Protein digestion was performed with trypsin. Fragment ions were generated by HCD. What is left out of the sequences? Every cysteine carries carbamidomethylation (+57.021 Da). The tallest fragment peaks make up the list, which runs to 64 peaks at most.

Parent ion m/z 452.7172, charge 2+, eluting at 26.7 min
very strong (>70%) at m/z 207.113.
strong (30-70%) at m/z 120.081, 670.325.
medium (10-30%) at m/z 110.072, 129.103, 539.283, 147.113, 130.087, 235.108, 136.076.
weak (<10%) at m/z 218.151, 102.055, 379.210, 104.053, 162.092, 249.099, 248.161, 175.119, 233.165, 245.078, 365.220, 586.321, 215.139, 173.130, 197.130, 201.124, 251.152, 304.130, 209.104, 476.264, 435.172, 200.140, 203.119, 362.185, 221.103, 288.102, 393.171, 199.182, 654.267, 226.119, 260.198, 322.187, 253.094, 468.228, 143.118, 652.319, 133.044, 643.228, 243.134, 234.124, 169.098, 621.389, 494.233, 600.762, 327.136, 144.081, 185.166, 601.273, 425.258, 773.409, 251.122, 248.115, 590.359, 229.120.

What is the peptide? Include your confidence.
SFMSSFAK
Probability correct: 0.98
Could also be: none

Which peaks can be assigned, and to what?
immonium M (104.053), immonium F (120.081), y1-H2O+ (129.103), y1-NH3+ (130.087), y1+ (147.113), y2-H2O+ (200.140), y2-NH3+ (201.124), a2+ (207.113), y2+ (218.151), b2+ (235.108), y3+ (365.220), b4-H2O+ (435.172), y5+ (539.283), y6-H2O+ (652.319), y6+ (670.325)